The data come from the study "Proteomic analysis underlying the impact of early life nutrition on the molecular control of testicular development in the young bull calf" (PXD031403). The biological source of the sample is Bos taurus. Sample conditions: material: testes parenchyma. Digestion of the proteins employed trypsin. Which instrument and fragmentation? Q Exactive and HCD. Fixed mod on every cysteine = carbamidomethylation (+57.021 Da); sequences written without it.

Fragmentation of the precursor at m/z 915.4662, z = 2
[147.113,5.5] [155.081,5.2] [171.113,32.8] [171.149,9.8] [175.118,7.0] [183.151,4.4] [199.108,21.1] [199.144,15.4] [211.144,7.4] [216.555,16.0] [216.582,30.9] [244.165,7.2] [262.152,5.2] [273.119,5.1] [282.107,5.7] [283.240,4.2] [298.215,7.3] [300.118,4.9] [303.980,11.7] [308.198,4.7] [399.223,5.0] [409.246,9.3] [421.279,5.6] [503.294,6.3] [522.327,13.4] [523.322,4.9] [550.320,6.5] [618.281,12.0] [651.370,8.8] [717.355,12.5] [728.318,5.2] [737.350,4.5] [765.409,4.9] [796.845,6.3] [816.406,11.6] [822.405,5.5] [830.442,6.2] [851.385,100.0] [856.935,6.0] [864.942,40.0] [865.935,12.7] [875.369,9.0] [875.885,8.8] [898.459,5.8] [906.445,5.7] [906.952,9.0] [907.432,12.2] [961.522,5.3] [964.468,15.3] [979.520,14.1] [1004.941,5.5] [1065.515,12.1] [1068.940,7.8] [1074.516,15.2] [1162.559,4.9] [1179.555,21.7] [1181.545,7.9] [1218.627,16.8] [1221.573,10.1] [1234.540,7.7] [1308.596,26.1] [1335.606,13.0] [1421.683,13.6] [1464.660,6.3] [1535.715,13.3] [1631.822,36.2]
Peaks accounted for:
- y6, 851.39
- y14++, 864.94
- y13, 1631.82
- a2, 171.11
- y10, 1308.60
- y9, 1179.56
- b2, 199.11
- y7, 964.47
- y11, 1421.68
- b5, 522.33
- y8, 1065.52
- y13++, 816.41
- b4, 409.25
- prec-NH3++, 906.95
- b6, 651.37
- internal-PL, 211.14
- y1, 175.12
- internal-PPLLE, 550.32
- prec-H2O++, 906.45
- internal-PPLL, 421.28
- b9-H2O, 961.52
- b7, 765.41
- internal-PPL, 308.20
Top candidate: TPPLLENTLPQCYQR (prob. 0.99)
PTMs: only the fixed ones
Molecular formula: C80H128N22O25S
Calculated monoisotopic mass: 1828.9142 Da
Precursor error: +2.0 ppm
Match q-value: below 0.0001
Protein: Zinc transporter 7 (SLC30A7, A4IFD7)
Position in protein: 297-311
Taxon: Bos taurus
Residues whose order the peaks leave open: P3-L4, P10-Q14